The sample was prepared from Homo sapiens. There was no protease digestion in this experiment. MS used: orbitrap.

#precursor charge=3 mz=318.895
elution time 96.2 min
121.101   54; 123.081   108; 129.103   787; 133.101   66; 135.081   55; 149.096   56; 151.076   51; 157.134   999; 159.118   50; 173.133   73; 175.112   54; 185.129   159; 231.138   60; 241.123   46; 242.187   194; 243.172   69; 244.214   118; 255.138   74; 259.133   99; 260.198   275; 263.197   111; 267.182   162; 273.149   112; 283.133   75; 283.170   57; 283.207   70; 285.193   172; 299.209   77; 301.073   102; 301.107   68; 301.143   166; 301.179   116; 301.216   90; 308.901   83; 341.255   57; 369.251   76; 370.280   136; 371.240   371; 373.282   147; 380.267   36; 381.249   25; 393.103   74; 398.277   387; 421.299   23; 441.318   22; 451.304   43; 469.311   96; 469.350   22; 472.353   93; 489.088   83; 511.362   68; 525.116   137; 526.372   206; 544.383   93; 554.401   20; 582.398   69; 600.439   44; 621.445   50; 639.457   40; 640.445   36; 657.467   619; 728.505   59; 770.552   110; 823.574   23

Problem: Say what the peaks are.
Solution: 260.198: y2 +KL | 373.282: y3 +L | 472.353: y4 +V | 657.467: y6 +GK | 770.552: y7 +I | 421.299: y8 2+ +A | 185.129: b2 +IA | 582.398: b6 | 823.574: b8 +LK | 242.187: y2-H2O | 243.172: y2-NH3 | 640.445: y6-NH3 | 157.134: a2 | 554.401: a6 | 285.193: GKV internal | 299.209: IGK internal | 341.255: KVL internal | 398.277: IGKV internal | 469.350: KVLK internal

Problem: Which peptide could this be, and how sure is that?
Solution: IAIGKVLKL, probability 99%